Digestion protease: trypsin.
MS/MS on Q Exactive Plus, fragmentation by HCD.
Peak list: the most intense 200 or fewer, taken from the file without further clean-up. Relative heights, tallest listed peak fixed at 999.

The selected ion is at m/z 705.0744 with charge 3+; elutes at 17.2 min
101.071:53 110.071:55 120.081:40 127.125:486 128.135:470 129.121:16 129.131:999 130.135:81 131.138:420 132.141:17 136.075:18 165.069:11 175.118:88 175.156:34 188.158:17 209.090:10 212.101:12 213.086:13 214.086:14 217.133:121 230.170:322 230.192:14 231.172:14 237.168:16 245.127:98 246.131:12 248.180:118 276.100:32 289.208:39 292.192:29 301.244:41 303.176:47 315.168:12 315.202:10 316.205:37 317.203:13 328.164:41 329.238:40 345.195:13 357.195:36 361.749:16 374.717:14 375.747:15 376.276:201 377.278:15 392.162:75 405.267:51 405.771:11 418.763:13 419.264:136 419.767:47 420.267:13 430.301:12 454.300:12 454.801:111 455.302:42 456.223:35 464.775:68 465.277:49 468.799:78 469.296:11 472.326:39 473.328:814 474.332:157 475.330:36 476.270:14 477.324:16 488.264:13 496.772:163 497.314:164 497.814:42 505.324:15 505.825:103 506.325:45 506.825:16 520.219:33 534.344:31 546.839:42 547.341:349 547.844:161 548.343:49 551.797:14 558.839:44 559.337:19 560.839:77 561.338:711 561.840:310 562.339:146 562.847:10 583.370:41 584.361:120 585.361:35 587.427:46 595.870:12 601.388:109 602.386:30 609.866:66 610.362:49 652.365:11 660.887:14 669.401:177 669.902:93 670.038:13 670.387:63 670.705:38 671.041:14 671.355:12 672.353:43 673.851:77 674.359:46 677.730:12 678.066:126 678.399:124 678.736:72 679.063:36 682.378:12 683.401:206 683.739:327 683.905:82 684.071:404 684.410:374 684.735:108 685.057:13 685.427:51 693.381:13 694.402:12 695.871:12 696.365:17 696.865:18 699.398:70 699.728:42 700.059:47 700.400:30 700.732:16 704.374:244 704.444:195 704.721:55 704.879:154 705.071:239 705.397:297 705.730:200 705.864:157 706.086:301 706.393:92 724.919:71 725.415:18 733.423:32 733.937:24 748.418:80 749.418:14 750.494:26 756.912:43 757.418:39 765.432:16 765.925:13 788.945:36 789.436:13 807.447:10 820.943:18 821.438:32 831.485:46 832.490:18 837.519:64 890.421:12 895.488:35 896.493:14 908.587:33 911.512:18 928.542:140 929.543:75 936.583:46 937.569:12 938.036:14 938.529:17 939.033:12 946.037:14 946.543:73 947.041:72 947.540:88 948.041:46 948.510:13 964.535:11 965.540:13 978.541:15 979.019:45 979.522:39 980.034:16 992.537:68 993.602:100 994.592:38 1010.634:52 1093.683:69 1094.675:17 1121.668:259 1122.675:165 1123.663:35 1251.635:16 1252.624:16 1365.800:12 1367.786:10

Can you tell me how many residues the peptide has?
It has 12 residues.

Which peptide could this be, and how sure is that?
[TMT6plex]-K[TMT6plex]YSVGQPFM[Oxidation]QPK[TMT6plex]
Posterior probability: 99%
Other contenders: none

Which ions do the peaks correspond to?
y1 (376.28), y2 (473.33), y2(2+) (237.17), y3 (601.39), y4 (748.42), y4(2+) (374.72), y5 (895.49), y6 (992.54), y6(2+) (496.77), b1 (587.43), b2 (750.49), b2(2+) (375.75), b3 (837.52), b3(2+) (419.26), b4 (936.58), b4(2+) (468.80), b5 (993.60), b5(2+) (497.31), b6 (1121.67), b6(2+) (561.34), b7(2+) (609.87), b8 (1365.80), b8(2+) (683.40), b9(2+) (756.91), b10(2+) (820.94), y3-NH3 (584.36), y5-CH4SO (831.49), y6-CH4SO (928.54), y6-CH4SO(2+) (464.78), y6-NH3(2+) (488.26), y10-NH3(2+) (673.85), precursor-CH4SO(3+) (683.74), precursor-NH3(3+) (699.40), precursor(3+) (705.07), PF-CO internal (217.13), PF internal (245.13), M[Oxidation]Q internal (276.10), PFM[Oxidation] internal (392.16), QPFM[Oxidation] internal (520.22), imm. Q (101.07), imm. F (120.08), imm. Y (136.08), tag ion (230.17), reporter ion (127.13), reporter ion (128.14), reporter ion (129.13), reporter ion (130.14), reporter ion (131.14), reporter ion 13C (132.14), tag ion 13C (231.17), PF internal 13C (246.13), y1 13C (377.28), b3(2+) 13C (419.77), b3(2+) 13C2 (420.27), y6-CH4SO(2+) 13C (465.28), y2 13C (474.33), b5(2+) 13C (497.81), b6(2+) 13C (561.84), b6(2+) 13C2 (562.34), y3-NH3 13C (585.36), y3 13C (602.39), y10-NH3(2+) 13C (674.36), b8(2+) 13C (683.91), precursor-CH4SO(3+) 13C (684.07), precursor-CH4SO(3+) 13C2 (684.41), precursor-NH3(3+) 13C (699.73), precursor-NH3(3+) 13C2 (700.06), precursor-NH3(3+) 13C3 (700.40), y4 13C (749.42), b9(2+) 13C (757.42), b10(2+) 13C (821.44), y5-CH4SO 13C (832.49), y5 13C (896.49), y6-CH4SO 13C (929.54), b6 13C (1122.68)

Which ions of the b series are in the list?
b1, b2, b3, b4, b5, b6, b7, b8, b9 and b10.

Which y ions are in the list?
y1, y2, y3, y4, y5 and y6.

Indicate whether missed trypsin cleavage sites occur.
Yes, 1; the enzyme did not cut after K1.